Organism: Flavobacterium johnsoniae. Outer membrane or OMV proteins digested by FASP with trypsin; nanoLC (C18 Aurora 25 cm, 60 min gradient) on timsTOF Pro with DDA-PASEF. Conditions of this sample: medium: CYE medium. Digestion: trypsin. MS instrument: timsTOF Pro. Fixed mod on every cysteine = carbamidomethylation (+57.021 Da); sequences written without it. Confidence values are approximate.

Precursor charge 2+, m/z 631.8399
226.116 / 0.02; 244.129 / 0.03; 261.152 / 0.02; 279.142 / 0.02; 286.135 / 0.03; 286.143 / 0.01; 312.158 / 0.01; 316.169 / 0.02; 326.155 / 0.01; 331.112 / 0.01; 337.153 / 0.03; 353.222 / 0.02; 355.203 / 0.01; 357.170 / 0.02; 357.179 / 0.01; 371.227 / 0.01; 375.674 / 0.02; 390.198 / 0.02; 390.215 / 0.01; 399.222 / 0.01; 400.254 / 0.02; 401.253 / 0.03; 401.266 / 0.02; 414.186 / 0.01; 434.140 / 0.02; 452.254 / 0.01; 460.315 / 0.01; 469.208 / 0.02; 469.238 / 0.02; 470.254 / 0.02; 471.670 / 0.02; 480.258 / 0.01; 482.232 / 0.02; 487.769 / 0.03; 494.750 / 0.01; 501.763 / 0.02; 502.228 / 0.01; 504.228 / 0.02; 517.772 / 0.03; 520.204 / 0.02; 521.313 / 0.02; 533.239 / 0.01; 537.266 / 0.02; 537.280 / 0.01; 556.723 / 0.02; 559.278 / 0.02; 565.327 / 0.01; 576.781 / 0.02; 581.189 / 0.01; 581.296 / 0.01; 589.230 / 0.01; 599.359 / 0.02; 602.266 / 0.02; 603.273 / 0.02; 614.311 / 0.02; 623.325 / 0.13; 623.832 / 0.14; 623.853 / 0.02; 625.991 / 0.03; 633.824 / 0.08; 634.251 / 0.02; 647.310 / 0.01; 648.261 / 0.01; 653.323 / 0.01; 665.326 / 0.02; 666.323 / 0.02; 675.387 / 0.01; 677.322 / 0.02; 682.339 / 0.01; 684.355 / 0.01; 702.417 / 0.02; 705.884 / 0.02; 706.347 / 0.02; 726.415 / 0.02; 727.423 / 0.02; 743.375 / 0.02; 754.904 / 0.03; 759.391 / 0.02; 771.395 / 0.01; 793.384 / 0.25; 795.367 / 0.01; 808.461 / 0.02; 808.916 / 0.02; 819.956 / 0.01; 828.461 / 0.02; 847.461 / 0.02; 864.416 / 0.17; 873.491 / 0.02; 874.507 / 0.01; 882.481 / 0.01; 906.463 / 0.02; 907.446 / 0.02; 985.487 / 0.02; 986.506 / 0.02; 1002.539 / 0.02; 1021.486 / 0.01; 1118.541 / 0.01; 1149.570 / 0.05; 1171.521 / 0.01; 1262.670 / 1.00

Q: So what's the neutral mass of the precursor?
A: 1261.665 Da, from (m/z − 1.00728) × 2.

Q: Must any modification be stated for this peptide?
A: No modification to report.

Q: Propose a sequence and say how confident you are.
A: KDLLQQFENK - 0.99

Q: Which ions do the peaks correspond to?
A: b2-H2O 226.116, b2 244.129, y2 261.152, b6-NH3^2+ 355.203, y3 390.198, b8^2+ 501.763, y4 537.266, y9-NH3^2+ 559.278, parent-NH3^2+ 623.325, parent-NH3^2+ isotope 623.832, y5-H2O 647.310, y5 665.326, b6 726.415, y6 793.384, b7 873.491, y7 906.463, b8-NH3 985.487, b8 1002.539, parent 1262.670

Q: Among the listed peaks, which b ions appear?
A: b2, b6, b7 and b8.

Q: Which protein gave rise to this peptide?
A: Amino acid dehydrogenase (BKM63_03625, A0A1J7BXF1), residues 2 to 11; number of other genes with the same peptide: 1.

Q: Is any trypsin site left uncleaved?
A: The chain stayed uncut after K1, which makes 1.